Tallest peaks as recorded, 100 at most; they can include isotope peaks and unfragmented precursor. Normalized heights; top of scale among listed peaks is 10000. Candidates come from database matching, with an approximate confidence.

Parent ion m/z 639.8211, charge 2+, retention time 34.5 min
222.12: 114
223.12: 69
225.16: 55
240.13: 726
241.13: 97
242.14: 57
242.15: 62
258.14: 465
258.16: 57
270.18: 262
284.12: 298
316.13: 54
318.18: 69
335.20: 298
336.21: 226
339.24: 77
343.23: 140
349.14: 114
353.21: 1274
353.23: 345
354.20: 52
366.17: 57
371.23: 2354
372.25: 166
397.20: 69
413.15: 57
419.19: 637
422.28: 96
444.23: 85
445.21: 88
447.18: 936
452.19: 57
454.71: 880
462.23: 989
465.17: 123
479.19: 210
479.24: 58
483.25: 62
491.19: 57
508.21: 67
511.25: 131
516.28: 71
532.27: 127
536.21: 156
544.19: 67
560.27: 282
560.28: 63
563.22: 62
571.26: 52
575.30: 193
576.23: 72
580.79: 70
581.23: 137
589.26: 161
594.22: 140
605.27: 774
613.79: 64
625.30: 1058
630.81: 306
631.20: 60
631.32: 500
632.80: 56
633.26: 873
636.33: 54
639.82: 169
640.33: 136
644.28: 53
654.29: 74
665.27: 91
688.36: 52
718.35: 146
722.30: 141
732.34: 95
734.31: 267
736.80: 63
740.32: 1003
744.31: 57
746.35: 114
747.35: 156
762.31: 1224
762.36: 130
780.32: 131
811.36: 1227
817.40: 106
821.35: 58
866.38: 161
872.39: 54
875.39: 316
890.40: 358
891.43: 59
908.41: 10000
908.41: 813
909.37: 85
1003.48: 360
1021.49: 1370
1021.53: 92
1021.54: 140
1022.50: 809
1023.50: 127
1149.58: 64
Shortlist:
  EKLPADYWEK (confidence 99%)
Mods: none
Precursor mass error: -1.2 ppm
Backbone bonds with an ion: 8 of 9
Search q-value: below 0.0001
Order taken from the database: E9-K10
Explained peaks: 240.13 b2-H2O, 258.14 b2, 284.12 internal PAD, 316.13 internal WE, 339.24 internal KLP, 343.23 a3, 353.21 b3-H2O, 354.20 b3-NH3, 371.23 b3, 444.23 y3-H2O, 445.21 y3-NH3, 447.18 internal PADY, 454.71 y7++, 462.23 y3, 465.17 internal DYW, 479.19 internal YWE, 511.25 y8++, 536.21 internal ADYW, 575.30 y9++, 594.22 internal DYWE, 625.30 y4, 630.81 parent-H2O++, 633.26 internal PADYW, 636.33 b6-H2O, 639.82 parent++, 722.30 y5-H2O, 740.32 y5, 762.31 internal PADYWE, 811.36 y6, 817.40 b7, 890.40 y7-H2O, 908.41 y7, 1003.48 b8, 1021.49 y8, 1022.50 y8 iso1, 1023.50 y8 iso2, 1149.58 y9

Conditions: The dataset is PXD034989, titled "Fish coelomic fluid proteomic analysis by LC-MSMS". The study characterises the proteome of rainbow trout coelomic fluid and looks for proteins that explain why salmonid eggs stay viable after ovulation. Coelomic fluid from three salmonid species was compared with ovarian fluid from non-salmonid fishes. Rainbow trout coelomic fluid was also fractionated by gel filtration and anion exchange, and the fractions that preserved egg viability were analysed. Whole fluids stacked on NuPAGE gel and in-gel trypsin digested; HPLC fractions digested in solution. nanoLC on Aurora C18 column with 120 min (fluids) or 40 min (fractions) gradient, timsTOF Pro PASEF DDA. Peptides were generated by digestion with trypsin. Mass spectrometer: timsTOF Pro.